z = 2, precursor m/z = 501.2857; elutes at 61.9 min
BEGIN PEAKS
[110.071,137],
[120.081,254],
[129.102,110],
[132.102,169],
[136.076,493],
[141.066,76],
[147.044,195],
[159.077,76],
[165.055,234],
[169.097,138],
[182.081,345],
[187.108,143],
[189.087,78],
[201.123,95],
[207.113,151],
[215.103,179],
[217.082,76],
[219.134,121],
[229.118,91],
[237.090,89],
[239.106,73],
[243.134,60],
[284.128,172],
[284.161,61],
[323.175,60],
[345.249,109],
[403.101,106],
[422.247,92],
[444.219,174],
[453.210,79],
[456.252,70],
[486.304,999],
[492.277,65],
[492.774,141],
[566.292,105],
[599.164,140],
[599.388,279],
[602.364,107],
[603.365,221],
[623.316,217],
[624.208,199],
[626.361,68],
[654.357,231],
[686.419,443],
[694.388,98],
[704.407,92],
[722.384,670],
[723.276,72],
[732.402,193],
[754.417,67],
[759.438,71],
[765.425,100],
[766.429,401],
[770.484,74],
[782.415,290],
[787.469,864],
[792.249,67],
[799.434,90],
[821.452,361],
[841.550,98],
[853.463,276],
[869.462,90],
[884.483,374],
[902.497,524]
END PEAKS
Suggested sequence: VDTSLPRTL, probability 99%
Modified residues: none
Monoisotopic mass: 1000.5553 Da
Matched intensity: 34%
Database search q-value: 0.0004
Protein match: 116 kDa U5 small nuclear ribonucleoprotein component (EFTUD2, Q15029)
Protein positions: 388-396
Residues the ladder does not order: P6-T8
Assigned peaks:
y4	486.304
y7	787.469
y8	902.497
y6	686.419
y8-18	884.483
y5	599.388
b2	215.103
y1	132.102
a2	187.108
p-17^2	492.774
p-18^2	492.277

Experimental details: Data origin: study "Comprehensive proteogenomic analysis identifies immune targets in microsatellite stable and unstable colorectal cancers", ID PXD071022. Sample from Homo sapiens. The sample: material: primary tumor tissue (large intestine); clinical group: colorectal adenocarcinoma; extract: HLA class I peptides (W6/32 immunoprecipitation). Proteolytic digestion was not part of the sample preparation. Instrument of acquisition: Orbitrap Ascend.